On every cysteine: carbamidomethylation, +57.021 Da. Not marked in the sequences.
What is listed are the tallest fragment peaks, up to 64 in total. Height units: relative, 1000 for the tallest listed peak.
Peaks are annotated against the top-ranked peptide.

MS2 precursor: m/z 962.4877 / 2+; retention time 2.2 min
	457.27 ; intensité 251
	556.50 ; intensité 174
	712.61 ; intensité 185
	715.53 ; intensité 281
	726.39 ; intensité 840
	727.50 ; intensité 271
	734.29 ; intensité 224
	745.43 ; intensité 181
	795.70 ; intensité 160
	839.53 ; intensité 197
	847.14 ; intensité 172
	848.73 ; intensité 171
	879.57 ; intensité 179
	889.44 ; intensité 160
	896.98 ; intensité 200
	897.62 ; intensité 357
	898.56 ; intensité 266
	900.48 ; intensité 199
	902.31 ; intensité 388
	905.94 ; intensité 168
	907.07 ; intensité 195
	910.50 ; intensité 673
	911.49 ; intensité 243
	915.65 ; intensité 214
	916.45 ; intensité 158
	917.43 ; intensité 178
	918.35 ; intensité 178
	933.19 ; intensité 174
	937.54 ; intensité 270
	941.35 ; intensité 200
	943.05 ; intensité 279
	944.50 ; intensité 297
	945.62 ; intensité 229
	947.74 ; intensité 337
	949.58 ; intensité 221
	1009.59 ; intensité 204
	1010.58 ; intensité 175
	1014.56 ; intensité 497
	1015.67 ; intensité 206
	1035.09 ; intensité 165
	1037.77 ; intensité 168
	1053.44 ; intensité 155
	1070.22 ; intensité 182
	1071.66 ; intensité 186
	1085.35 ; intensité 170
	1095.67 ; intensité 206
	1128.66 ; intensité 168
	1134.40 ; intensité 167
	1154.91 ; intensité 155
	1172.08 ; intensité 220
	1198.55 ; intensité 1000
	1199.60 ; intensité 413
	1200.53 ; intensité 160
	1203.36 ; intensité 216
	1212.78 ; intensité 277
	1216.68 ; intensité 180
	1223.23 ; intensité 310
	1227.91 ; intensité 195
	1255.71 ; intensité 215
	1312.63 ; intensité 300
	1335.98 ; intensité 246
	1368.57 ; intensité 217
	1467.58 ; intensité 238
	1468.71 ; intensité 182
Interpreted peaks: y3 +YQF 457.27, y4 +V 556.50, y6 +GL 726.39, y7 +L 839.53, y8 +A 910.50, y9 +V 1009.59, b10 1014.56, b11 +A 1085.35, b12 +L 1198.55, b13 +G 1255.71, b14 +L 1368.57, b15 +V 1467.58, y6 isotope 727.50, y8 isotope 911.49, b10 isotope 1015.67, b12 isotope 1199.60, b15 isotope 1468.71
Rank 1: DAGINTDDIVALGLVYQF
ID confidence: probable
Precursor mass error: -0.9 ppm; Cleavages seen: 7 of 17; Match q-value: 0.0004; Observed mass: 1922.961 Da; Stretches of unproven order: D1-I9, Y16-F18

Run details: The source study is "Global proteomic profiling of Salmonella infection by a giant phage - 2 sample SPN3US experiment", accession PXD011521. The study profiles the proteome of Salmonella enterica serovar Typhimurium cells infected with the giant phage SPN3US. It compares them with an uninfected culture at 20 minutes post infection. Each sample's gel lane was cut into six slices that were analysed separately. Enzymatic digestion was performed using trypsin. The instrument in this experiment was LTQ Orbitrap Velos. Expect fragment mass errors of up to 0.5 m/z.